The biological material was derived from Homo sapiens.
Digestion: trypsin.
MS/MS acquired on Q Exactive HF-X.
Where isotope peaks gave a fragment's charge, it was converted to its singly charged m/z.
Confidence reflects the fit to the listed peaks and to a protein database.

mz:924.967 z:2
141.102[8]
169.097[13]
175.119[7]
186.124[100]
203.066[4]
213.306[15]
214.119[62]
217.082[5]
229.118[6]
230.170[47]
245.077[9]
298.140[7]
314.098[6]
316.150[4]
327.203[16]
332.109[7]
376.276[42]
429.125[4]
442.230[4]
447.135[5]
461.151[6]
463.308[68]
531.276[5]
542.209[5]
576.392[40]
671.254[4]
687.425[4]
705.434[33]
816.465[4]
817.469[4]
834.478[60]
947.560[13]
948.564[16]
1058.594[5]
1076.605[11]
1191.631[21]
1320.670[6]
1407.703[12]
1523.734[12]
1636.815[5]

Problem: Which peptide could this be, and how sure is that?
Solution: NVLDSEDEIEELSK[+229.1629] (0.99)

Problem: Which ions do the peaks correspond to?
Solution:
m/z 376.276: y1
m/z 463.308: y2
m/z 576.392: y3
m/z 705.434: y4
m/z 834.478: y5
m/z 947.560: y6
m/z 1076.605: y7
m/z 1191.631: y8
m/z 1320.670: y9
m/z 1407.703: y10
m/z 214.119: b2
m/z 327.203: b3
m/z 442.230: b4
m/z 687.425: y4-H2O
m/z 816.465: y5-H2O
m/z 1058.594: y7-H2O
m/z 186.124: a2
m/z 203.066: int(DS)
m/z 217.082: int(SE)
m/z 229.118: int(LD)
m/z 245.077: int(ED)
m/z 298.140: int(LDS-H2O)
m/z 314.098: int(DSE-H2O)
m/z 316.150: int(LDS)
m/z 332.109: int(DSE)
m/z 447.135: int(DSED)
m/z 461.151: int(SEDE)
m/z 230.170: cleaved tag
m/z 817.469: y5-H2O iso1